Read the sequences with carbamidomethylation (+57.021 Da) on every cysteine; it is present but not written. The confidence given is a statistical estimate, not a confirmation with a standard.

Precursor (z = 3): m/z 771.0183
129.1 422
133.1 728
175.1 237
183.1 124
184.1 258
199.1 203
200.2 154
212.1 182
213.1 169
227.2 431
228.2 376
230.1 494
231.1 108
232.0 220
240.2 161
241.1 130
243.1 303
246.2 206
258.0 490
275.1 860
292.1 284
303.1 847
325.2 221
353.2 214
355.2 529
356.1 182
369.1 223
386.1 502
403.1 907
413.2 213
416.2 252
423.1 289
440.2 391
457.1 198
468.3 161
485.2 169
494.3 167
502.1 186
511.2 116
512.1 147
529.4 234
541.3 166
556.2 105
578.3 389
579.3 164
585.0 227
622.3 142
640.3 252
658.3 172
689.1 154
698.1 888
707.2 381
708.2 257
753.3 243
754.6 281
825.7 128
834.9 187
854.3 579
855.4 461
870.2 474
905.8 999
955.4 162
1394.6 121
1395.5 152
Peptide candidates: {"CNQVAACLPEKWFENSAMR": "near certain, 99%"}
PTMs: only the fixed ones
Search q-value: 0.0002
Precursor neutral mass: 2310.033 Da
Residues whose order the peaks leave open: C1-N2, A6-C7, P9-E10, K11-W12, N15-M18
Assigned peaks:
133.1  a1
175.1  y1
258.0  b2-NH3
275.1  b2
386.1  b3-NH3
403.1  b3
485.2  b4-NH3
502.1  b4
556.2  b5-NH3
578.3  y5
579.3  y5 isotope
585.0  y9++
640.3  y10-H2O++
698.1  y11++
707.2  y6
754.6  y12++
854.3  y7
870.2  y14++
905.8  y15++
955.4  y16++
1394.6  y11

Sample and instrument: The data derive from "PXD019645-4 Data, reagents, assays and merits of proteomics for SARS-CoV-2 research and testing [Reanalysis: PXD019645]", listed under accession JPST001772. The protease used was trypsin. Instrument used: Orbitrap Fusion Lumos. Fragment m/z values are accurate only to about 0.5.